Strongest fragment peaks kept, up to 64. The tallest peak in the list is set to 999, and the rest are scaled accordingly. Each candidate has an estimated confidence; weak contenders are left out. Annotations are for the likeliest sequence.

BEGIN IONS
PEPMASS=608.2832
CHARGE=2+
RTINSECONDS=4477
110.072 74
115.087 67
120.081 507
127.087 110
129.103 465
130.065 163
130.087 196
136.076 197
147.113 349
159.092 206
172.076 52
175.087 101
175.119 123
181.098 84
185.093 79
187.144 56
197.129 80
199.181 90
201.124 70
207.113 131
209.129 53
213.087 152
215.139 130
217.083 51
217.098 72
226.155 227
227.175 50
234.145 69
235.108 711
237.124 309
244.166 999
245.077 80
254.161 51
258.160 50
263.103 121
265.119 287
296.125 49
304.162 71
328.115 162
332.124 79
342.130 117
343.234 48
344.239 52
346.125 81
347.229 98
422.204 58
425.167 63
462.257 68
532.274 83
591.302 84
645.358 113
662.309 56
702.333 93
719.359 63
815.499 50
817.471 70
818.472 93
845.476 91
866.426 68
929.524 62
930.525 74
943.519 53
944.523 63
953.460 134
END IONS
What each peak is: 120.081 (immonium F), 129.103 (y1-H2O), 130.087 (y1-NH3), 147.113 (y1), 235.108 (a2), 263.103 (b2), 332.124 (b3-H2O), 347.229 (y3), 462.257 (y4), 591.302 (y5), 702.333 (y6-NH3), 719.359 (y6), 866.426 (y7), 953.460 (y8)
Ranked matches:
* DFSFQEDSLK (confidence 0.99)
Formula: C54H78N12O20
Monoisotopic mass: 1214.5455 Da
Explained intensity: 34%
Backbone bonds with an ion: 7 of 9
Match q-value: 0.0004
Protein: Utrophin (Utrn, E9Q6R7)
Measured neutral mass: 1214.552 Da

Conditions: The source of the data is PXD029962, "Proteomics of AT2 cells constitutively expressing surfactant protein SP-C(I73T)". Species sampled: Mus musculus. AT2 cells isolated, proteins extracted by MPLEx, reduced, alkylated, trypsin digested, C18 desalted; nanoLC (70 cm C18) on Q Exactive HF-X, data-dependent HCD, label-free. The sample: strain: C57BL/6J; material: isolated lung alveolar type 2 cells; genotype: Sftpc I73T knock-in with Emc3 deletion in AT2 cells (I73T/CreERT;Emc3 flox/flox). The digesting enzyme was trypsin. Frag. method: HCD.